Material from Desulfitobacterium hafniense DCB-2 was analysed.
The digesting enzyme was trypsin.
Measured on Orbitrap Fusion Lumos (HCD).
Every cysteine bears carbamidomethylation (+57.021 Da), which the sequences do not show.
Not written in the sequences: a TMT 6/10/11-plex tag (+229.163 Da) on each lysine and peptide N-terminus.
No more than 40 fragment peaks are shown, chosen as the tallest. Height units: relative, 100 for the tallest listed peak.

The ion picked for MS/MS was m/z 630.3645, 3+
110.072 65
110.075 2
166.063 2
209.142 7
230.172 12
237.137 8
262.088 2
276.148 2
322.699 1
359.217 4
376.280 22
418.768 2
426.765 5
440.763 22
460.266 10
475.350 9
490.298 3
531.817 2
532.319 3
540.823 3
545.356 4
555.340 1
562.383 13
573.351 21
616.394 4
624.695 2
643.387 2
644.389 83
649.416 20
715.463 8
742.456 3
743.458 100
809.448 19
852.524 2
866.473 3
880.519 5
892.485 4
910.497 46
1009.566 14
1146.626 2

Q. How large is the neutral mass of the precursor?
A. Result 1888.072 Da; calc: (m/z − 1.00728) × 3.

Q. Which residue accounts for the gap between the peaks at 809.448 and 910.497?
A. The spacing comes out at 101.049. That corresponds to threonine (T), residue mass 101.048.

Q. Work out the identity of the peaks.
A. y1 +K at 376.280, y2 +V at 475.350, y3 +S at 562.383, y4 +S at 649.416, y5 +C at 809.448, y6 +T at 910.497, y7 +V at 1009.566, y8 +H at 1146.626, b1 +E at 359.217, b2 +T at 460.266, b3 +I at 573.351, b4 +A at 644.389, b5 +V at 743.458, b6 +H at 880.519, b6^2 at 440.763, b7^2 +V at 490.298, b8^2 +T at 540.823, y6-H2O at 892.485, b3-H2O at 555.340, b8-H2O^2 at 531.817, a3 at 545.356, a4 at 616.394, a5 at 715.463, a6 at 852.524, prec-NH3^3 at 624.695, VH-CO internal at 209.142, VH internal at 237.137, TC internal at 262.088, H immonium at 110.072, cleaved tag at 230.172, b8-H2O^2 13C at 532.319

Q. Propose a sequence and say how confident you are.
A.
* ETIAVHVTCSSVK 0.99

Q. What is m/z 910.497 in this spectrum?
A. m/z 910.497 is due to y6, that is, the last 6 residues (TCSSVK), charge 1+.

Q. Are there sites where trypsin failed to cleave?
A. The peptide contains none.

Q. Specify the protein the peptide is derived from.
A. D-lactate dehydrogenase (cytochrome) (Dhaf_3228, B8G1J4), residues 873 to 885.

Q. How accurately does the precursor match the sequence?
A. From the calculated m/z, 630.3571, an error of +11.8 ppm follows.